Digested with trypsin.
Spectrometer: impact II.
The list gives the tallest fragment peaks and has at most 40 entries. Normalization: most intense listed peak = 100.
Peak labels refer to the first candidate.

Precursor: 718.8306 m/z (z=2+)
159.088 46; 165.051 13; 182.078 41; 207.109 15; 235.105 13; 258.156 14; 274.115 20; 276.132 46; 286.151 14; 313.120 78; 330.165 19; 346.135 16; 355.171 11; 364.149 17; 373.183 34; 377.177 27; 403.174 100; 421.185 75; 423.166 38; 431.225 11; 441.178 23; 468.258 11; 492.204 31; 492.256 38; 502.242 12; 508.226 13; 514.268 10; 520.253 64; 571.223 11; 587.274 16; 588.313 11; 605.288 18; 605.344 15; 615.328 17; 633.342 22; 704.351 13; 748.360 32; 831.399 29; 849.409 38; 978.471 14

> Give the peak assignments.
y1 182.078
y2 313.120
y3 441.178
b2 235.105
b3 421.185
b4 520.253
b5 633.342
b6 748.360
b7 849.409
y3-18 423.166
y4-17 571.223
b3-18 403.174
b4-18 502.242
b5-18 615.328
b7-18 831.399
b8-18 978.471
a2 207.109
a4 492.256
a5 605.344
internal SW 274.115
internal FQ 276.132
internal WV 286.151
internal LDT 330.165
internal DTF-18 346.135
internal DTF 364.149
internal SWV 373.183
internal TFQ 377.177
internal DTFQ 492.204

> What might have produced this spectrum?
FSWVLDTFQMY, probability 99%